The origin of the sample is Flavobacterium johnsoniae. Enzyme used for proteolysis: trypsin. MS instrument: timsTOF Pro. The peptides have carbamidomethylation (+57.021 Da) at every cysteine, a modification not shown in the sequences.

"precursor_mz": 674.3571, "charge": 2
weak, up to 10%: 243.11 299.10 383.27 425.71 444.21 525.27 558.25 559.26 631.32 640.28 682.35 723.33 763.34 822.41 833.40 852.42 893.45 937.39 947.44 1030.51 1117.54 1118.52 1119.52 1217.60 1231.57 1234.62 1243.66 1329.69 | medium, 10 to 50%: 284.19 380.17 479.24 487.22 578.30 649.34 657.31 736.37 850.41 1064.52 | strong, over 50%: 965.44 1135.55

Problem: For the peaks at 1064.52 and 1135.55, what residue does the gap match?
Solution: Subtraction gives 71.03, which matches the residue mass of alanine (A) (71.04).

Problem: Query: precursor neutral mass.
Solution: Computed: 1346.700 Da. Method: (m/z − 1.00728) × 2.

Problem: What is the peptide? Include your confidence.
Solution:
1) IVAVDNSAVVHHS (confidence 99%)

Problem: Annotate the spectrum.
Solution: 243.11 (y2), 284.19 (b3), 380.17 (y3), 383.27 (b4), 425.71 (y8++), 479.24 (y4), 559.26 (y11-H2O++), 578.30 (y5), 631.32 (y6-H2O), 649.34 (y6), 682.35 (b7-NH3), 736.37 (y7), 833.40 (y8-NH3), 850.41 (y8), 947.44 (y9-H2O), 965.44 (y9), 1064.52 (y10), 1117.54 (y11-H2O), 1118.52 (y11-NH3), 1135.55 (y11), 1217.60 (y12-NH3), 1234.62 (y12)

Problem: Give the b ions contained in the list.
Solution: b3 and b4.

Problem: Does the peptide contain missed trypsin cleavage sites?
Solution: It has none.

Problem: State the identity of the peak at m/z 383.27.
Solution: The ion b4 accounts for m/z 383.27: the first 4 residues (IVAV), charge 1+.

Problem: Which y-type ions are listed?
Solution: y2, y3, y4, y5, y6, y7, y8, y9, y10, y11 and y12.